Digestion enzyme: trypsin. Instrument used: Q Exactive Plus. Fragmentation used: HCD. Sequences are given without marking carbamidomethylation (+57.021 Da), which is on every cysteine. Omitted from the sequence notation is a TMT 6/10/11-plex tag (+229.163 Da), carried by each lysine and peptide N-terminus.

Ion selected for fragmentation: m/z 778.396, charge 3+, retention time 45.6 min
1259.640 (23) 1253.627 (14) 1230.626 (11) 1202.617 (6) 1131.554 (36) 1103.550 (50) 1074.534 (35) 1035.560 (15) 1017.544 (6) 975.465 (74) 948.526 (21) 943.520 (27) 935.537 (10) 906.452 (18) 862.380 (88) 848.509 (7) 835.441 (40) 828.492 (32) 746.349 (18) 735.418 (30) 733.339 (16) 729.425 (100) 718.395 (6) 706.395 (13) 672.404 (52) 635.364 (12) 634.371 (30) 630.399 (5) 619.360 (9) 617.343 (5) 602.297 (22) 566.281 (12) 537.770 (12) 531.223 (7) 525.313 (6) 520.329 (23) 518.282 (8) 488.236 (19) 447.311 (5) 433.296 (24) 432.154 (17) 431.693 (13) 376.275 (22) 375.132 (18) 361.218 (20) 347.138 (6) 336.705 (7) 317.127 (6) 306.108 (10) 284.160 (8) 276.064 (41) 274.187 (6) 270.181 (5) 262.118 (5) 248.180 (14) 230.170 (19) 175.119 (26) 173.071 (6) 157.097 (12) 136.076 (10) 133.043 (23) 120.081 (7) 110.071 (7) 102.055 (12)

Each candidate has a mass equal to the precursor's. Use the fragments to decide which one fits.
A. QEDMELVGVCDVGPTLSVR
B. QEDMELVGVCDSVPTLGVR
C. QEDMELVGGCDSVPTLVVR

Option A, QEDMELVGVCDVGPTLSVR. b and y ion matches: 18 for A, 14 for B and 10 for C.

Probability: 0.99
Peak labels: 102.06 imm E, 133.04 imm C(cam), 157.10 internal VG, 175.12 y1, 230.17 tag ion, 270.18 internal LVG, 274.19 y2, 276.06 internal CD, 317.13 internal GVC, 336.71 y6 2+, 361.22 y3, 375.13 internal VCD, 432.15 internal GVCD, 602.30 b3, 672.40 y6, 729.43 y7, 733.34 b4, 828.49 y8, 862.38 b5, 943.52 y9, 975.47 b6, 1074.53 b7, 1103.55 y10, 1131.55 b8, 1202.62 y11, 1230.63 b9, 1259.64 y12